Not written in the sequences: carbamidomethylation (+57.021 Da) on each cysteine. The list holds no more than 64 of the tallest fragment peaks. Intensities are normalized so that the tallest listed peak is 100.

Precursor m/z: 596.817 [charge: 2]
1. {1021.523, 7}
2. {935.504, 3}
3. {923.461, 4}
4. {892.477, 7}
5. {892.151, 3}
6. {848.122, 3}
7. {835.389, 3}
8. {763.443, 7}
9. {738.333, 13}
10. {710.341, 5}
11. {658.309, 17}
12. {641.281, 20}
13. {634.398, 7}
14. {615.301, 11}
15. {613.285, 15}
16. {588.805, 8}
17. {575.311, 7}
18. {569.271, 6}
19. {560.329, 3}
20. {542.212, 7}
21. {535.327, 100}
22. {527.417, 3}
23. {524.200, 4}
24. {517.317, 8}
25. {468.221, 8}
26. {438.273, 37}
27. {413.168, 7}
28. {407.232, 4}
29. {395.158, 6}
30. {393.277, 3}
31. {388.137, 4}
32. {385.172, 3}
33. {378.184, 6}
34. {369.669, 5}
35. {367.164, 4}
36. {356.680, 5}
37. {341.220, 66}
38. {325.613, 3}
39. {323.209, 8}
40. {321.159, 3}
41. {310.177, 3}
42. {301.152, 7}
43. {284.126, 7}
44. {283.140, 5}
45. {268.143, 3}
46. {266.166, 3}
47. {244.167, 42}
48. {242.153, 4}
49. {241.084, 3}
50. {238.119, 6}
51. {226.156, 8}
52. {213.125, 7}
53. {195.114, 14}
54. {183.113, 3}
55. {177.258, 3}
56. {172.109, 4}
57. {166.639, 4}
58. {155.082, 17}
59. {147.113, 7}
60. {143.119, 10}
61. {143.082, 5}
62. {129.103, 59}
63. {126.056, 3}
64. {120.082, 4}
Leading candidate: (carb)-KEEEVPPPPK
Chance of being right: 99%
Modified residues: carbamylation on the N-terminus
Calculated mass: 1191.6136 Da
Matched intensity: 70%
Bonds covered: 9 of 9
From protein: Titin (TTN, Q8WZ42)
Annotation:
129.103: y1-H2O
147.113: y1
172.109: b1
195.114: int(PP)
226.156: y2-H2O
244.167: y2
283.140: b2-H2O
284.126: b2-NH3
301.152: b2
323.209: y3-H2O
341.220: y3
369.669: b6-NH3++
378.184: b6++
388.137: int(EEE)
413.168: b3-NH3
438.273: y4
535.327: y5
542.212: b4-NH3
634.398: y6
641.281: b5-NH3
658.309: b5
738.333: b6-NH3
763.443: y7
835.389: b7-NH3
892.477: y8
1021.523: y9

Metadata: The sample is from Homo sapiens. Conditions of this sample: clinical group: histologically normal; time: adult; material: heart; extract: basic reversed-phase peptide fractionation; method: basic reversed-phase fractionation, LTQ Orbitrap Velos; fraction: 20. Proteins were cut into peptides with trypsin. The method of fragmentation was HCD.